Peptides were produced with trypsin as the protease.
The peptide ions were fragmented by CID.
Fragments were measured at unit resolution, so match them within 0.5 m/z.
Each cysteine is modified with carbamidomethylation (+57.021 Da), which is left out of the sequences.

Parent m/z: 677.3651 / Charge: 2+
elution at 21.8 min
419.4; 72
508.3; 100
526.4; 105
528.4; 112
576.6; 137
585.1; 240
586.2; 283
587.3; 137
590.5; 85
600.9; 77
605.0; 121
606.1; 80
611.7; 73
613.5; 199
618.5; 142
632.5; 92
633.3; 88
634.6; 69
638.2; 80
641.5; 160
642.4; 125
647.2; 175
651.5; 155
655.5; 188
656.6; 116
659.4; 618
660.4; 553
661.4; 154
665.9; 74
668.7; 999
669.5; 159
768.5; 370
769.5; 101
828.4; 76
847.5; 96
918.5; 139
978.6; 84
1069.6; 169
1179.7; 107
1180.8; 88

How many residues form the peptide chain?
A total of 11 residues.

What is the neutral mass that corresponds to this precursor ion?
First m/z − 1.00728, then × 2: 1352.716 Da.

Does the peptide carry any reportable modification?
Nope.

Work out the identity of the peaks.
- y4, 526.4
- y5 +E, 655.5
- y6 +I, 768.5
- y9 +GED, 1069.6
- y10^2 +R, 613.5
- b5, 586.2
- b7 +IE, 828.4
- b10 +LTH, 1179.7
- b10^2, 590.5
- y4-18, 508.3
- prec-18^2, 668.7
- b5 iso1, 587.3
- y6 iso1, 769.5
- b10 iso1, 1180.8

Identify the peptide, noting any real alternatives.
KRGEDIELTHR - 99%